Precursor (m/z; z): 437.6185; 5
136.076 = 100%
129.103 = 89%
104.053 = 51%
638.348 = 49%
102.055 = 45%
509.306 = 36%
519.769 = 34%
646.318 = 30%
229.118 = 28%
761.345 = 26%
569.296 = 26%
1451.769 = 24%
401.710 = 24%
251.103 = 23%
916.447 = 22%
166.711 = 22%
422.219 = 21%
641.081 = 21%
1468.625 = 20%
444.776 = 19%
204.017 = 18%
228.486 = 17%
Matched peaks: {"imm E": 102.055, "imm M": 104.053, "y1-H2O": 129.103, "imm Y": 136.076, "EV internal": 229.118, "y4": 509.306, "b10++": 569.296, "y5": 638.348}
Peptide call: TSHEVQKVEVMDYEAYKK
How sure: 0.90
Mods: none
Formula: C96H150N24O32S
Calculated mass: 2183.0569 Da
Matched intensity: 57%
Cleavages seen: 3 of 17
From protein: Pyruvate:ferredoxin oxidoreductase (nifJ, A0A4P9C5U9)
Protein positions: 176-193
Residues the ladder does not order: T1-V10, M11-Y13, A15-K18

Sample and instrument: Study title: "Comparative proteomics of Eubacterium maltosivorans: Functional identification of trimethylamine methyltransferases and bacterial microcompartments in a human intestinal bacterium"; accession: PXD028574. The sample was obtained from Eubacterium maltosivorans. Conditions of this sample: material: cells; medium: basal medium with 2.5 g/L peptone and 2.5 g/L yeast extract; treatment: betaine; dose: 20 mM; time: late exponential phase. The digest was prepared with trypsin. Spectra were acquired by HCD fragmentation; the instrument was Orbitrap Exploris 480.